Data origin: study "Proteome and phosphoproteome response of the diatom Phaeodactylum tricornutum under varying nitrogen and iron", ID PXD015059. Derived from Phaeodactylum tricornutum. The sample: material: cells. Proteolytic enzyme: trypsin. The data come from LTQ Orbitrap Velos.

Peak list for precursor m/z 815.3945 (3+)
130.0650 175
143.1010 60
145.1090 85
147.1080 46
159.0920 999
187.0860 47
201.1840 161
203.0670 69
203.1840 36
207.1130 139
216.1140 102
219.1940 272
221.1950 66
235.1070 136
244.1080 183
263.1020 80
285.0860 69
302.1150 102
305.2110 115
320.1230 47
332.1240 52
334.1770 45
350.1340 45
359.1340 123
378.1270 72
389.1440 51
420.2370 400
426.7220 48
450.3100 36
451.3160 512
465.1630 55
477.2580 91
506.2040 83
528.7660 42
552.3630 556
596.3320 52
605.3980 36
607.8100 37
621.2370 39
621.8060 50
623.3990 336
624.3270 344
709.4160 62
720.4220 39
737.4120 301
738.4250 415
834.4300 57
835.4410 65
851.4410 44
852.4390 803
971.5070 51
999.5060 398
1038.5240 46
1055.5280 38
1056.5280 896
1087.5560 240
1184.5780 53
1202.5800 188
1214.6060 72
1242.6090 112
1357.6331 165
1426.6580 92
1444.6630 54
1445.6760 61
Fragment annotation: 451.3160 is y1 | 552.3630 is y2 | 623.3990 is y3 | 738.4250 is y4 | 1087.5560 is y7 | 1202.5800 is y8 | 1445.6760 is y10 | 420.2370 is b1 | 477.2580 is b2 | 624.3270 is b3 | 737.4120 is b4 | 852.4390 is b5 | 999.5060 is b6 | 1056.5280 is b7 | 1242.6090 is b8 | 1357.6331 is b9 | 1444.6630 is b10 | 605.3980 is y3-H2O | 720.4220 is y4-H2O | 835.4410 is y5-H2O | 1184.5780 is y8-H2O | 834.4300 is b5-H2O | 1038.5240 is b7-H2O | 1426.6580 is b10-H2O | 596.3320 is a3 | 709.4160 is a4 | 971.5070 is a6 | 1214.6060 is a8 | 203.0670 is int DS | 207.1130 is int SF-CO | 216.1140 is int GW-CO | 235.1070 is int SF | 244.1080 is int GW | 263.1020 is int DF | 302.1150 is int WD | 320.1230 is int DFG | 332.1240 is int DSF-H2O | 350.1340 is int DSF | 359.1340 is int GWD | 378.1270 is int FDD | 389.1440 is int WDS | 465.1630 is int DSFD | 506.2040 is int DFGW | 159.0920 is immonium W | 305.2110 is cleaved tag
Candidate: [+304.2054]-N[+0.9840]GFIDFGWDSFDDATK[+304.2054], high
PTMs: an iTRAQ 8-plex tag on the N-terminus, deamidation on N1 and an iTRAQ 8-plex tag on K16
Error: -7.2 ppm
Protein: Protein fucoxanthin chlorophyll a/c protein (PTTT1_LOCUS50574, A0A8J9X892)
Taxon: Phaeodactylum tricornutum
Order not fixed by the main ion series: F11-D12